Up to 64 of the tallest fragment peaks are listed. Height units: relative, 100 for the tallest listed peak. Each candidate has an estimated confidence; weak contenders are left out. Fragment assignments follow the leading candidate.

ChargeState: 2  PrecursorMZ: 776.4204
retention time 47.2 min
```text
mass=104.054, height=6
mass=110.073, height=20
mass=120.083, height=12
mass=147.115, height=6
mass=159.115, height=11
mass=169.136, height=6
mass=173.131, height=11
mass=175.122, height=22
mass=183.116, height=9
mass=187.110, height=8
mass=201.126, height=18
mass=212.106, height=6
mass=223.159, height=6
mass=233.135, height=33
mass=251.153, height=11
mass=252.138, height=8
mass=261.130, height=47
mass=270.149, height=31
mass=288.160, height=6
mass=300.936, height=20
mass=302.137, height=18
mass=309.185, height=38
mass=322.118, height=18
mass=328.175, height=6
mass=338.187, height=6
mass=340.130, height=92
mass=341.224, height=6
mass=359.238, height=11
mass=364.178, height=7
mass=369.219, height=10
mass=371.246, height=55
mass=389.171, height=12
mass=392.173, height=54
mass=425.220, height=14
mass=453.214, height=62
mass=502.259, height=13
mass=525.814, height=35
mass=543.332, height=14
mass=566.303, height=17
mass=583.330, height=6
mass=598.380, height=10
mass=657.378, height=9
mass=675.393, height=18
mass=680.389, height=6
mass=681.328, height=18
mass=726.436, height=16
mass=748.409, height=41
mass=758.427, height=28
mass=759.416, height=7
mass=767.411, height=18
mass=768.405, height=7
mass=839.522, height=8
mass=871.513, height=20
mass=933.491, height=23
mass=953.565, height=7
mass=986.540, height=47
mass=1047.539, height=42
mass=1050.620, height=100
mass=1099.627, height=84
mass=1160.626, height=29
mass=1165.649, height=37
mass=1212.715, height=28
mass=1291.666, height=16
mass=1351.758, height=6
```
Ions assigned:
175.12 y_1 +R
543.33 y_5
657.38 y_6 +N
758.43 y_7 +T
871.51 y_8 +I
986.54 y_9 +D
1099.63 y_10 +I
1212.72 y_11 +I
675.39 y_12++ +H
340.13 b_3 +DSH
453.21 b_4 +I
566.30 b_5 +I
681.33 b_6 +D
322.12 b_3-H2O
425.22 a_4
767.41 precursor-H2O++
338.19 internal SHI
369.22 internal PALS
110.07 H immonium
Top candidate: DSHIIDITNPALSR 99%
Mass error: +13.5 ppm
Bonds covered: 9 of 13
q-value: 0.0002
Neutral mass: 1550.826 Da
Order taken from the database: D1-S2, P10-S13
Further peaks fit a co-eluting peptide: LSSVDPNLQNIPVR, 2+, precursor 776.44. Ions: b_2 201.13, b_3 288.16, y_3 371.25, b_5 502.26, y_5 598.38, y_6 726.44, y_7 839.52, y_8 953.57, y_9 1050.62, y_10 1165.65, y_12 1351.76

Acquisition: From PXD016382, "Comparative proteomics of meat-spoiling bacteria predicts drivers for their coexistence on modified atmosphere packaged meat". The protease used was trypsin. Instrument: Q Exactive HF-X; fragmentation: HCD.